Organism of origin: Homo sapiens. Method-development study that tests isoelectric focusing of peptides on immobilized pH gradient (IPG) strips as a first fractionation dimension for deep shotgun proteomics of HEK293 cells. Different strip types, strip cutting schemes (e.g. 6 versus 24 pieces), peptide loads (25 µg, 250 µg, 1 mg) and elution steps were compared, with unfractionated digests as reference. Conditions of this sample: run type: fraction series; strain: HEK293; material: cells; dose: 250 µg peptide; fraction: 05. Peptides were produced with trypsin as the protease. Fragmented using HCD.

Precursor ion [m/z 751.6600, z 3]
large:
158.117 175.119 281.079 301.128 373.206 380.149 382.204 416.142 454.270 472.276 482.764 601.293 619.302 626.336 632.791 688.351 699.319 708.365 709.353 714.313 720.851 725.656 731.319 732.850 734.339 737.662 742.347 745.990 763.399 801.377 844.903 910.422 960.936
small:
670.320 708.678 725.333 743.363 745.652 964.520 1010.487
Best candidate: [Carbamyl]-DSSTMSHTVAGGGSGDHSHQVR (confidence 0.90)
Modifications: carbamylation on the N-terminus
Molecular formula: C87H137N33O36S
Monoisotopic mass: 2251.9625 Da
Precursor error: -1.9 ppm
Share of listed intensity explained: 35%
Cleavages seen: 9 of 21
Protein match: Protein kinase C iota type (PRKCI, P41743)
Taxon: Homo sapiens
Observed mass: 2251.958 Da
Residues the ladder does not order: D1-S3, T8-V9, A10-D16, S18-V21
Assigned peaks: 745.990 -> precursor-NH3 3+ | 626.336 -> y5 | 732.850 -> y15 2+ | 632.791 -> y13 2+ | 801.377 -> y16 2+ | 910.422 -> y18 2+ | 382.204 -> y6 2+ | 844.903 -> y17 2+ | 960.936 -> y19 2+ | 416.142 -> b4-H2O | 175.119 -> y1 | 763.399 -> y6 | 745.652 -> precursor-H2O 3+